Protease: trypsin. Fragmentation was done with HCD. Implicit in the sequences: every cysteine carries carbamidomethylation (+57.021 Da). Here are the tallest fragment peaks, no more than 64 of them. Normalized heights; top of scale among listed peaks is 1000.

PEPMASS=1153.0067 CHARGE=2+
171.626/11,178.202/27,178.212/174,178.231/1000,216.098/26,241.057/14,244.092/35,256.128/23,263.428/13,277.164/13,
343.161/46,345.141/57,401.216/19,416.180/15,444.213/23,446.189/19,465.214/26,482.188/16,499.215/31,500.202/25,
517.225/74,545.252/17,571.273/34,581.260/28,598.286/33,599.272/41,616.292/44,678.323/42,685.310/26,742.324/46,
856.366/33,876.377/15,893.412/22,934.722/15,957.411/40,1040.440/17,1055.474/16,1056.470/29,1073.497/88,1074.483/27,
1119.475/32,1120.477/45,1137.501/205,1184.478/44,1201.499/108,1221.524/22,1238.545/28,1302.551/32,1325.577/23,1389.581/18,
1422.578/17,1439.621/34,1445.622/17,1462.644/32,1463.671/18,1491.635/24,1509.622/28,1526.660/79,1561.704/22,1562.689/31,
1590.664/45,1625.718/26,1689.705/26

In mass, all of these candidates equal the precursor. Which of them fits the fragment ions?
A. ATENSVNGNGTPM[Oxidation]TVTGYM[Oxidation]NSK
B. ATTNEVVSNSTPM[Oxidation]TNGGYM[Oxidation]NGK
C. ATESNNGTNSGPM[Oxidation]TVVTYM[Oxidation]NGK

B, that is, ATTNEVVSNSTPM[Oxidation]TNGGYM[Oxidation]NGK. Count of matched b and y ions: 1 for A, 12 for B and 1 for C.

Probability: 99%
Annotated peaks: y11-CH4SO = 1137.501; y11 = 1201.499; y15-CH4SO = 1526.660; b5 = 517.225; internal TNE = 345.141; y7 = 742.324; internal NEV = 343.161; y15 = 1590.664; b6 = 616.292; y11-NH3 = 1184.478; y7-CH4SO = 678.323; b6-NH3 = 599.272; y9 = 957.411; y14-CH4SO = 1439.621; b6-H2O = 598.286; y8 = 856.366; y12 = 1302.551; b5-H2O = 499.215; y12-CH4SO = 1238.545; y4 = 465.214; y16-CH4SO = 1625.718; y16 = 1689.705; y6 = 685.310; b5-NH3 = 500.202; y13-CH4SO = 1325.577; b3-H2O = 256.128; internal TNEV = 444.213; y9-CH4SO = 893.412; internal TTNE = 446.189; y4-CH4SO = 401.216; y13 = 1389.581